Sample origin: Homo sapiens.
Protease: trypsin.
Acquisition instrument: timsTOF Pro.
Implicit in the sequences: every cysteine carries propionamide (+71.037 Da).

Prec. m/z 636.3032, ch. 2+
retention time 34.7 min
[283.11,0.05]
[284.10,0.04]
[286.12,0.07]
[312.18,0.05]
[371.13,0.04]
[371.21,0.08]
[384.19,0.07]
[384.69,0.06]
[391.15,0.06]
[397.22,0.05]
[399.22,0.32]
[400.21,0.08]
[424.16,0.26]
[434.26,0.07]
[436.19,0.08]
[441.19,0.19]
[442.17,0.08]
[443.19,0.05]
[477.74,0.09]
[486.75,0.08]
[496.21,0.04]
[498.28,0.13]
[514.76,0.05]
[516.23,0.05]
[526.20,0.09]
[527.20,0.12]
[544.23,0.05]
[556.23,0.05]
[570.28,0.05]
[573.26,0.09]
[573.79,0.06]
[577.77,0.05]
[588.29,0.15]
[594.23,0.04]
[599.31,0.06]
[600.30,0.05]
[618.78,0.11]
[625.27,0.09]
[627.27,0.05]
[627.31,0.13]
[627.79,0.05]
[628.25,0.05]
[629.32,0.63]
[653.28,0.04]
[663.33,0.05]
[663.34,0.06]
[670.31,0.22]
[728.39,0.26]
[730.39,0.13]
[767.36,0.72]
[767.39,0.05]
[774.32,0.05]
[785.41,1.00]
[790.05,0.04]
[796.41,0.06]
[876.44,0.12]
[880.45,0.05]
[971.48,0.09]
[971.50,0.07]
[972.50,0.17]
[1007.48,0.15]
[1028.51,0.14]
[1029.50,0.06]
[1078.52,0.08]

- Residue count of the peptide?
  11 residues.

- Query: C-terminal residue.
  Arginine (R).

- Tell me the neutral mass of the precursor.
  First m/z − 1.00728, then × 2: 1270.592 Da.

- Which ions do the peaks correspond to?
  785.41 -> y7, 629.32 -> y5, 399.22 -> y3, 728.39 -> y6, 1028.51 -> y9, 627.31 -> precursor-H2O++, 498.28 -> y4, 527.20 -> b5-NH3, 526.20 -> b5-H2O, 477.74 -> y8-NH3++, 625.27 -> b6-H2O, 971.50 -> y8, 384.69 -> y7-NH3++, 312.18 -> y2, 514.76 -> y9++, 627.79 -> precursor-NH3++, 774.32 -> b7, 767.39 -> y7-H2O

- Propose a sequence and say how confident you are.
  * ENGWGVMVSHR | 0.99

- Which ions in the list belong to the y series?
  y2, y3, y4, y5, y6, y7, y8 and y9.

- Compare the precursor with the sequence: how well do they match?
  Calculated m/z 636.3011 implies an error of +3.3 ppm.